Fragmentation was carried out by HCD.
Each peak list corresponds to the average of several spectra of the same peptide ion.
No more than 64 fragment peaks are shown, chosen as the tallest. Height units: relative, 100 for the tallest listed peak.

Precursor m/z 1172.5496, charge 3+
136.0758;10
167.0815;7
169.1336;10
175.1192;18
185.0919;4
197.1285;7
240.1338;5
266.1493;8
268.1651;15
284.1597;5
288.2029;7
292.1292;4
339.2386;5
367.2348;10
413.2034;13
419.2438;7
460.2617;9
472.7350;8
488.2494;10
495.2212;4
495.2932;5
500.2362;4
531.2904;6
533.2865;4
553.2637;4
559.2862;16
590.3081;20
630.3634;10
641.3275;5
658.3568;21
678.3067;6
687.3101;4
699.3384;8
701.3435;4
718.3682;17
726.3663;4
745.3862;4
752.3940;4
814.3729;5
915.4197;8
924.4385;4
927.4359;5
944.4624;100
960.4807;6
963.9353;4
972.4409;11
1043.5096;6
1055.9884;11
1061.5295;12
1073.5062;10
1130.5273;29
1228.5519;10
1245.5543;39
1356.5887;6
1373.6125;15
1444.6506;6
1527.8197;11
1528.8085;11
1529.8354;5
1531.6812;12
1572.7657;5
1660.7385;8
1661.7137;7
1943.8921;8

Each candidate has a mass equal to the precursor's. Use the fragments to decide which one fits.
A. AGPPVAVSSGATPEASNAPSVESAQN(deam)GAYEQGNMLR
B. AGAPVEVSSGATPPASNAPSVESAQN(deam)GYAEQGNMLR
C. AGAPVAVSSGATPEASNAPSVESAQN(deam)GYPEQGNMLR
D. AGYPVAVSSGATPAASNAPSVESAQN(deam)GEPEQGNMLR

Choice D, AGYPVAVSSGATPAASNAPSVESAQN(deam)GEPEQGNMLR.

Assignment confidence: very strong
Peak labels:
944.46 → y8
1245.55 → y11
1130.53 → y10
658.36 → b7
590.31 → y5
175.12 → y1
718.37 → y6
559.29 → b6
1373.61 → y12
268.17 → int PVA
413.20 → int PSVE
1531.68 → y14
1061.53 → b12
972.44 → y18++
1073.51 → y9
136.08 → imm Y
488.25 → b5
367.23 → int PVAV
169.13 → int PV-CO
630.36 → a7
460.26 → a5
1943.89 → y18
1660.74 → y15
472.74 → y8++
266.15 → int PSV-H2O
288.20 → y2
167.08 → int PS-H2O
197.13 → int PV
419.24 → y3
1356.59 → y12-NH3
960.48 → b11
1444.65 → y13
1043.51 → b12-H2O
678.31 → y12-H2O++
531.29 → a6
240.13 → int PAA
1572.77 → b18
284.16 → int PSV
927.44 → y8-NH3
185.09 → int PS
687.31 → y12++
292.13 → b3
533.29 → y4
963.94 → y18-NH3++
745.39 → b8
500.24 → int PSVES
701.34 → y6-NH3